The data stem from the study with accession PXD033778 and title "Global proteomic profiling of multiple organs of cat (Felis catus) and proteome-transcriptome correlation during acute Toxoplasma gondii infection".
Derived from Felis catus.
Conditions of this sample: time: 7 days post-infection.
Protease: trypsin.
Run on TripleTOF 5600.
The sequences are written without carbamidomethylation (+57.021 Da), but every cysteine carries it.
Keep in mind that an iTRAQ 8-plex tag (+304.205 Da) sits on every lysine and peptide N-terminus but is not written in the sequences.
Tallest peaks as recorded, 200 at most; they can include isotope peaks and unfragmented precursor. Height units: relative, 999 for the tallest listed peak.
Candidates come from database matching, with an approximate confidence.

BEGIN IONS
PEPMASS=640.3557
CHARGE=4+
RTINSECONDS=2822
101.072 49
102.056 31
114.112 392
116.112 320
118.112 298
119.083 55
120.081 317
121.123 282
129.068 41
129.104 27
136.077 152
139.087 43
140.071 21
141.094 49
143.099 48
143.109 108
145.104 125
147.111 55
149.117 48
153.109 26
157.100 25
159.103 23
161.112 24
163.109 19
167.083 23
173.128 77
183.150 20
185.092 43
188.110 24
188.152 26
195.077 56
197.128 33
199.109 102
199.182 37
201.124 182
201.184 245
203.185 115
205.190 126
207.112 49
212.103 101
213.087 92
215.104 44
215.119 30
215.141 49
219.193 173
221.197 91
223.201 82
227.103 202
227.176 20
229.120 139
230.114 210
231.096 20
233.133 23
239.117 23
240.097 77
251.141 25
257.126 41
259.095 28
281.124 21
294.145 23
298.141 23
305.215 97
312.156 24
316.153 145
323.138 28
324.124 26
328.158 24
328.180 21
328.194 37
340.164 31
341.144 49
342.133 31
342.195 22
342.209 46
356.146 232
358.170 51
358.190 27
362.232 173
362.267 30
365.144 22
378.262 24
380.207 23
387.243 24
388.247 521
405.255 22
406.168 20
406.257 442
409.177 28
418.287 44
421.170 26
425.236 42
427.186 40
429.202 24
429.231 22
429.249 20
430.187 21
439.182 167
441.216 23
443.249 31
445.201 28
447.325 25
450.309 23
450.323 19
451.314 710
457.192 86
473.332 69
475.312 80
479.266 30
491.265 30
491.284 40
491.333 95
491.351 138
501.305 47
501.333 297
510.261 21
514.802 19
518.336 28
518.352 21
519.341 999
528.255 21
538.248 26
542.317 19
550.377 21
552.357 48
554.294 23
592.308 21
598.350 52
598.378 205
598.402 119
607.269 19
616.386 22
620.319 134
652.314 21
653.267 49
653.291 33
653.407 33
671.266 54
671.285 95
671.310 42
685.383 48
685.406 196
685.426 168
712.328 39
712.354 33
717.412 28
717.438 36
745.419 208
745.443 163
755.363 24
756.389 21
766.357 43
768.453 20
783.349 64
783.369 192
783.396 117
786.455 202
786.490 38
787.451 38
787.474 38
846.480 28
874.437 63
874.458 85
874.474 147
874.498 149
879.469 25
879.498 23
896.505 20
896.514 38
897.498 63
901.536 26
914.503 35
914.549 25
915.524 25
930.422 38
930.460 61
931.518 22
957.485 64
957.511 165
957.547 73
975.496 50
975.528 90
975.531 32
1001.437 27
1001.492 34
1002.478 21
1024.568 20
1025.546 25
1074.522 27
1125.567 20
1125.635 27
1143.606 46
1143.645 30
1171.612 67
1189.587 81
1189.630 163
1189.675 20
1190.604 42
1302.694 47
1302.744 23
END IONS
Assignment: TLPEETVDLITQQTSFK (very strong, 99%)
Formula: C100[13C]14H188N26[15N]2O37
Calculated mass: 2557.4101 Da
Precursor error: -6.4 ppm
Intensity explained: 41%
Measured neutral mass: 2557.394 Da
Residues the ladder does not order: V7-D8, T11-Q12
Ions assigned: imm(E) (102.056), tag reporter (114.112), tag reporter (116.112), tag reporter (118.112), tag reporter (121.123), int PEE (356.146), int TQQ (358.170), a1 (378.262), b1 (406.257), int TVDL (429.231), int DLIT (443.249), int QQTS (445.201), y1 (451.314), int PEET (457.192), a2 (491.351), b2-H2O (501.333), b2 (519.341), y2 (598.378), b3 (616.386), int PEETVD (671.285), y9^2+ (685.406), y3 (685.426), a4 (717.438), b4 (745.443), y4-H2O (768.453), y4 (786.455), a5 (846.480), b5 (874.474), y5-H2O (896.514), y5-NH3 (897.498), y5 (914.503), b6-H2O (957.511), b6 (975.528), y6-H2O (1024.568), y6-NH3 (1025.546), y7-H2O (1125.635), y7 (1143.606), b8-H2O (1171.612), b8 (1189.630), b9 (1302.694)